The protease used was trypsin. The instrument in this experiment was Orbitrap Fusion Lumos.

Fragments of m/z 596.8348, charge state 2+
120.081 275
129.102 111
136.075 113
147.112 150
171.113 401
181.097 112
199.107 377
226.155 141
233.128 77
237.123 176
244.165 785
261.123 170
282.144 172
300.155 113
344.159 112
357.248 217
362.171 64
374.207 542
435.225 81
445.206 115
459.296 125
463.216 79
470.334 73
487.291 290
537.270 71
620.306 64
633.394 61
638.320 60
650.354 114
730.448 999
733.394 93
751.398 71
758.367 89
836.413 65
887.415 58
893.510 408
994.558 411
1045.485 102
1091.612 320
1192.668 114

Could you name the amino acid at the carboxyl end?
It is lysine (K).

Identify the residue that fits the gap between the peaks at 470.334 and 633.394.
A difference of 163.060 is observed; it matches tyrosine (Y), residue mass 163.063.

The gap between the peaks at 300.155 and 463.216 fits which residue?
They sit 163.061 apart, and that matches tyrosine (Y) (residue mass 163.063).

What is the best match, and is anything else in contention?
TPTYPYLLPK 0.99

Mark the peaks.
129.10 -> y1-H2O+, 136.08 -> immonium Y, 147.11 -> y1+, 171.11 -> a2+, 181.10 -> b2-H2O+, 199.11 -> b2+, 226.16 -> y2-H2O+, 233.13 -> int YP-CO, 244.17 -> y2+, 261.12 -> int YP, 282.14 -> b3-H2O+, 300.16 -> b3+, 344.16 -> int PTY-H2O, 357.25 -> y3+, 362.17 -> int PTY, 374.21 -> int PYL, 435.23 -> a4+, 445.21 -> b4-H2O+, 463.22 -> b4+, 470.33 -> y4+, 487.29 -> int PYLL, 537.27 -> int YPYL, 633.39 -> y5+, 730.45 -> y6+, 836.41 -> b7+, 893.51 -> y7+, 994.56 -> y8+, 1091.61 -> y9+

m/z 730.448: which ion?
Peak m/z 730.448 -> y6+: the last 6 residues (PYLLPK), charge 1+.

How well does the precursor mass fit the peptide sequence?
The m/z should be 596.8343 in theory, so the error is +0.9 ppm.

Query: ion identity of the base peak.
Ion: y6+. m/z: 730.448. Corresponds to the last 6 residues (PYLLPK), charge 1+.

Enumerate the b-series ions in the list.
b2, b3, b4 and b7.